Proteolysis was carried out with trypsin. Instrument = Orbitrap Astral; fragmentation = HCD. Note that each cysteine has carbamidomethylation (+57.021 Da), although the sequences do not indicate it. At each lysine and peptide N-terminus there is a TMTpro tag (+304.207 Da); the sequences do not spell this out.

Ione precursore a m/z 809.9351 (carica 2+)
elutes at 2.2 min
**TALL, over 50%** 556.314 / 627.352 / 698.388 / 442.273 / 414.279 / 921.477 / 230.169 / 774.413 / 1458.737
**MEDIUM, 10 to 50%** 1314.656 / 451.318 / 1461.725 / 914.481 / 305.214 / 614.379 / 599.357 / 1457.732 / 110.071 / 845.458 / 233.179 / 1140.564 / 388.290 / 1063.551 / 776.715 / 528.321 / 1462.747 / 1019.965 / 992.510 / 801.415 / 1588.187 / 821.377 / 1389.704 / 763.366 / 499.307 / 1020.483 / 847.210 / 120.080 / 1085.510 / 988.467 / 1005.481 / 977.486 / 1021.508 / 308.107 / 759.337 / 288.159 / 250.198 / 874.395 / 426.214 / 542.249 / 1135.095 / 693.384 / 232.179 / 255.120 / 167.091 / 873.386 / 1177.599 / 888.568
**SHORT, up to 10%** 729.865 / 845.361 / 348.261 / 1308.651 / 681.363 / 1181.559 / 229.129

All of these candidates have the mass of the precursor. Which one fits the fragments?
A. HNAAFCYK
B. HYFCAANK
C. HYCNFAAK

A (HNAAFCYK). Match counts for b and y ions: 13 for A, 3 for B and 3 for C.

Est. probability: 99%
Annotated peaks: y1 at 451.318, y2 at 614.379, y3 at 774.413, y4 at 921.477, y5 at 992.510, y6 at 1063.551, y7 at 1177.599, b1 at 442.273, b2 at 556.314, b3 at 627.352, b4 at 698.388, b5 at 845.458, b6 at 1005.481, b4-NH3 at 681.363, b6-NH3 at 988.467, a1 at 414.279, a2 at 528.321, a3 at 599.357, a6 at 977.486, precursor-NH3 2+ at 801.415, internal FC at 308.107, imm(H) at 110.071, imm(F) at 120.080, whole tag at 305.214